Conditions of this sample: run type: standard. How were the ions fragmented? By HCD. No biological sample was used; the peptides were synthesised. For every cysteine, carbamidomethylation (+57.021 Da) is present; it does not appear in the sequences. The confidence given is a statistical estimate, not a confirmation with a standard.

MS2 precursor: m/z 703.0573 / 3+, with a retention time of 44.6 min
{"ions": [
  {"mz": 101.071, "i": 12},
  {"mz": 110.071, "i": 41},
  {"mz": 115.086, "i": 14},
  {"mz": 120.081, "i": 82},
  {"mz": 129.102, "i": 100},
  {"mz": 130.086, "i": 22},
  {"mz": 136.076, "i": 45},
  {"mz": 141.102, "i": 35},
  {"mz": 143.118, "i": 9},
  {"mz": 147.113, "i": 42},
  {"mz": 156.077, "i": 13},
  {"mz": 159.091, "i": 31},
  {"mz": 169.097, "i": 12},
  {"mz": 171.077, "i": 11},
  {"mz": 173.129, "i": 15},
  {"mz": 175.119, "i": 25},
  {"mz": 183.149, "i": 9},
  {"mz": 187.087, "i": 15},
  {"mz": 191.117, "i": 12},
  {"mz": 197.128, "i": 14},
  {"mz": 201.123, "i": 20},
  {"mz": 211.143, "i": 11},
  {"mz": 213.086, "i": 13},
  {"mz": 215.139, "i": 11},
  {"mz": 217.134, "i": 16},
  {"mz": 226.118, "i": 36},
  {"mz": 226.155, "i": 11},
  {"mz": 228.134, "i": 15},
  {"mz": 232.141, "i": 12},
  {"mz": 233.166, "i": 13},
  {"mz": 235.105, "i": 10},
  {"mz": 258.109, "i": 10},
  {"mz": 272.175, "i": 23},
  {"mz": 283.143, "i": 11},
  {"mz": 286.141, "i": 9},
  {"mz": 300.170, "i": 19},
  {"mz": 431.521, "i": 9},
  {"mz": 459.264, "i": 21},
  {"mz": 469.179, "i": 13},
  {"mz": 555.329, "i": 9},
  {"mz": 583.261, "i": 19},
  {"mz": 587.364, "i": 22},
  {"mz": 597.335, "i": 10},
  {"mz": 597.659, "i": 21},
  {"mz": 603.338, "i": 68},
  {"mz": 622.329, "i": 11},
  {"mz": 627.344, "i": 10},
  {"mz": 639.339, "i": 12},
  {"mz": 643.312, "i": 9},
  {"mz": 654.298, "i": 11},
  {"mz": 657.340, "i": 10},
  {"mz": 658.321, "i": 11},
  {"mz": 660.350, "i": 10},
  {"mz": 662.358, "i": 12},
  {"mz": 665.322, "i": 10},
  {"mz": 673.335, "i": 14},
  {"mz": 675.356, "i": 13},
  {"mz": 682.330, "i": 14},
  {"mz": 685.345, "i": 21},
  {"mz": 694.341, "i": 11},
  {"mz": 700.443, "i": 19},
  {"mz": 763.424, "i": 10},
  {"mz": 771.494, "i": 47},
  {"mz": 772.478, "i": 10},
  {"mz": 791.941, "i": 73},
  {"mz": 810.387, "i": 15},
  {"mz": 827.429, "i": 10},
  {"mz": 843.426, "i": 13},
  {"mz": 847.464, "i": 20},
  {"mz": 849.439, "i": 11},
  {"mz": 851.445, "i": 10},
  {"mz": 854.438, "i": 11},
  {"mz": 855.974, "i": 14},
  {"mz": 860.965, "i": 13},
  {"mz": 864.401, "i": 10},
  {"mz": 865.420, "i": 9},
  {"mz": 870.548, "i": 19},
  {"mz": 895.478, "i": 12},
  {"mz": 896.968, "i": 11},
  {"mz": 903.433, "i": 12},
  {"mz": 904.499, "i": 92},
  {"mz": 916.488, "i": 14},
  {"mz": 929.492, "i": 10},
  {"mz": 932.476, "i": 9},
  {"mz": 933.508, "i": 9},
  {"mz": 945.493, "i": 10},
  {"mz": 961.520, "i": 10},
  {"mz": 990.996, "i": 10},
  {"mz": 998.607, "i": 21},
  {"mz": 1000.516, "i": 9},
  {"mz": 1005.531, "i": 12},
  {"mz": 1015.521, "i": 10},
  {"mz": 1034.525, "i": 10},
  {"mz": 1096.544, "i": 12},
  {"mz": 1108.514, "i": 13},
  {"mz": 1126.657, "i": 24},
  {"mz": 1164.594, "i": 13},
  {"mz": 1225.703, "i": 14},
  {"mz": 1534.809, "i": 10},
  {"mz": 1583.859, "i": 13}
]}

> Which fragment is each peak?
y1 (175.119), y2 (232.141), y4 (459.264), y5 (587.364), y6 (700.443), y7 (771.494), y8 (870.548), y9 (998.607), y10 (1126.657), y14²⁺ (763.424), y15²⁺ (791.941), y16²⁺ (855.974), y17²⁺ (904.499), y17³⁺ (603.338), b2 (300.170), y10-NH3²⁺ (555.329), y16-NH3²⁺ (847.464), b8-H2O (864.401), b17-H2O²⁺ (929.492), a2 (272.175), internal PQGGGW (583.261), imm(Q) (101.071), imm(W) (159.091)

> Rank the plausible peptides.
1. LWPQGGGWVQQVALKQVGR 99%